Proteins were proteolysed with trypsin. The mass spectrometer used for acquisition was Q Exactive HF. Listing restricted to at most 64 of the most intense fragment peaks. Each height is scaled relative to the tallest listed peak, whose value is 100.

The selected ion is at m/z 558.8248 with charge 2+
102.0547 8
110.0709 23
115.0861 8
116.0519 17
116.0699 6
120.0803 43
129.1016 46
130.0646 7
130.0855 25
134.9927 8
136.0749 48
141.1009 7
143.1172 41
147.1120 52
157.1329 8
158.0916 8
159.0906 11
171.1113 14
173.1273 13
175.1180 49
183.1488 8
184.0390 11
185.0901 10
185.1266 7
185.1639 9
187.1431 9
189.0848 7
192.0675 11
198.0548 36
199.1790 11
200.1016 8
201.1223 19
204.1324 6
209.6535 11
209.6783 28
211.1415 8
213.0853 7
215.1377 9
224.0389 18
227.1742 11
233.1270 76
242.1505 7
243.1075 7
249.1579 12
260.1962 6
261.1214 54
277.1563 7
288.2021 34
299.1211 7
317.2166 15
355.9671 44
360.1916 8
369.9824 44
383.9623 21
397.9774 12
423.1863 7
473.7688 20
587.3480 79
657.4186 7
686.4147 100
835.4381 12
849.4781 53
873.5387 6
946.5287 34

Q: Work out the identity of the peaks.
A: y6 686.4147; y5 587.3480; y7 849.4781; y1 175.1180; immonium Y 136.0749; a2 143.1172; y2 288.2021; y8 946.5287; y8^2 473.7688; b2 171.1113; y1-17 158.0916; immonium E 102.0547; int. PYV 360.1916

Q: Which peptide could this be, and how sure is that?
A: GLPYVGIEIR - firm

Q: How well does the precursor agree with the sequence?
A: The m/z should be 558.8242 in theory, so the error is +1.0 ppm.

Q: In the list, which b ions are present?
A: b2.